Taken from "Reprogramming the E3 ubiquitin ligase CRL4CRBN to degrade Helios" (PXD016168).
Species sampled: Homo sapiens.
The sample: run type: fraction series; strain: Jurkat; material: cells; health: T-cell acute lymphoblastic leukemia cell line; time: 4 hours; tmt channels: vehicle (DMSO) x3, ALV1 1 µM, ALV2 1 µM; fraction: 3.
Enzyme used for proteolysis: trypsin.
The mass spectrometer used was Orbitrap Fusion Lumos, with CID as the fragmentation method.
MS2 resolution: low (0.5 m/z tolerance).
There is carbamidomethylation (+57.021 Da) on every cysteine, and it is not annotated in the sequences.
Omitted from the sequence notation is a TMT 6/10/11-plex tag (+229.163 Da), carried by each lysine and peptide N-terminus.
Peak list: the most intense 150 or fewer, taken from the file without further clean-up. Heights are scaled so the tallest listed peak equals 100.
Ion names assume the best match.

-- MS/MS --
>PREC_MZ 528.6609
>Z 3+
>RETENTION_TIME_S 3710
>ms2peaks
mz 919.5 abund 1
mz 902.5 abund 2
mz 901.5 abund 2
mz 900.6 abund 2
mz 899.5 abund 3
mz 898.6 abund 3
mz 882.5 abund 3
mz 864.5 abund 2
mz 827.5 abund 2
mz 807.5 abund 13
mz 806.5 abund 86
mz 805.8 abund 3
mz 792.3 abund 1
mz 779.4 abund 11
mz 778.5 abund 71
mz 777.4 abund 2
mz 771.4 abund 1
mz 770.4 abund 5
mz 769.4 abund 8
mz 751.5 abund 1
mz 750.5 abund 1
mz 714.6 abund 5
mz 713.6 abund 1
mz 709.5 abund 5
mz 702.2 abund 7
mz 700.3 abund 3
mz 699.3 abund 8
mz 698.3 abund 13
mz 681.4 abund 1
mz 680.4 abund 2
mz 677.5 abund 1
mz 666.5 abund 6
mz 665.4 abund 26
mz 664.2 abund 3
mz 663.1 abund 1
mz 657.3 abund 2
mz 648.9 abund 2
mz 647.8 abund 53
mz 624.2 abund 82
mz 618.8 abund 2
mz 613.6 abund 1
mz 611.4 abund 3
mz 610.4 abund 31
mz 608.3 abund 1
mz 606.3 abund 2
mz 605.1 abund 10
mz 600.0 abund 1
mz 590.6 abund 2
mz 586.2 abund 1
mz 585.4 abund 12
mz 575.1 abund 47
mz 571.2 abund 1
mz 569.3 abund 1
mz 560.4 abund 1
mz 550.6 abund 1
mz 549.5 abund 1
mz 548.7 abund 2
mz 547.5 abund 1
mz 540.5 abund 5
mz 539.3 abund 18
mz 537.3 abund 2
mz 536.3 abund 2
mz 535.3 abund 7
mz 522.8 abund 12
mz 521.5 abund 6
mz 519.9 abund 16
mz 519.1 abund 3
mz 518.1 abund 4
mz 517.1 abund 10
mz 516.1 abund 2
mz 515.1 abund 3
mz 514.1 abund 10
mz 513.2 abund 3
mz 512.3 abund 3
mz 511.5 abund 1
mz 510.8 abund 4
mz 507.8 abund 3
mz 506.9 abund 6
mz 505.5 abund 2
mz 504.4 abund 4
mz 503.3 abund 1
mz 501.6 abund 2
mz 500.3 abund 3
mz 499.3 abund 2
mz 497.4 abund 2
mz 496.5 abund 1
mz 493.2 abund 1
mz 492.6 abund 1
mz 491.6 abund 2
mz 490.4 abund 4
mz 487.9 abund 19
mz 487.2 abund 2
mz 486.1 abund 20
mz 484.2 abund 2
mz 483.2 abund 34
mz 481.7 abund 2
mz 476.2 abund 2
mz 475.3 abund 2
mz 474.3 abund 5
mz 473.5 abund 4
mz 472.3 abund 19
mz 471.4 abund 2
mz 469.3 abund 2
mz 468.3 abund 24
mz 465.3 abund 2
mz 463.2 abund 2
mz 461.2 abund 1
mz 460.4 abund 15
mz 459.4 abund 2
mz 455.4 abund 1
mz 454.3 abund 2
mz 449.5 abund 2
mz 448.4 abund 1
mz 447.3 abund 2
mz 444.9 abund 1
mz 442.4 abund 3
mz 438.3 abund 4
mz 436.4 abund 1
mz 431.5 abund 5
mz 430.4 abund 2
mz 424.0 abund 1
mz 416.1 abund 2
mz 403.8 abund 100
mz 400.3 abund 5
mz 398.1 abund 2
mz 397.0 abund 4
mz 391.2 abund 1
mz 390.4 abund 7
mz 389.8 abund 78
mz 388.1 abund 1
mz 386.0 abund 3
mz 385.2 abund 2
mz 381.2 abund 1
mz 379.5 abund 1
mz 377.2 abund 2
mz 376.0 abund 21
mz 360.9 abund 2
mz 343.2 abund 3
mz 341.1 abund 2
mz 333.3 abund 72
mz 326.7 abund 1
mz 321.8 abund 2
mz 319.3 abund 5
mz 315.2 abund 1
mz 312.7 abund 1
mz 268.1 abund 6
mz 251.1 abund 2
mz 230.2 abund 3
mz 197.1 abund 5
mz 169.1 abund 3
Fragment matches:
| m/z | ion |
|---|---|
| 539.3 | y2 +YK |
| 610.4 | y3 +A |
| 709.5 | y4 +V |
| 806.5 | y5 +P |
| 403.8 | y5++ |
| 460.4 | y6++ +L |
| 400.3 | b2 +GI |
| 665.4 | b4 +QH |
| 333.3 | b4++ |
| 778.5 | b5 +L |
| 389.8 | b5++ |
| 438.3 | b6++ +P |
| 487.9 | b7++ +V |
| 605.1 | b9++ +AY |
| 500.3 | a3 |
| 522.8 | precursor-H2O+++ |
| 540.5 | y2 iso1 |
| 611.4 | y3 iso1 |
| 666.5 | b4 iso1 |
| 779.4 | b5 iso1 |
| 807.5 | y5 iso1 |
Proposed peptide: GIQHLPVAYK
Est. probability: 0.99
Modifications: only the fixed ones
Theoretical neutral mass: 1582.9601 Da
Error: +0.5 ppm
Share of listed intensity explained: 48%
Cleavages seen: 7 of 9
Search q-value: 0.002
Source protein: Jerky protein homolog (JRK, O75564)
Protein positions: 246-255
Species: Homo sapiens
Measured neutral mass: 1582.961 Da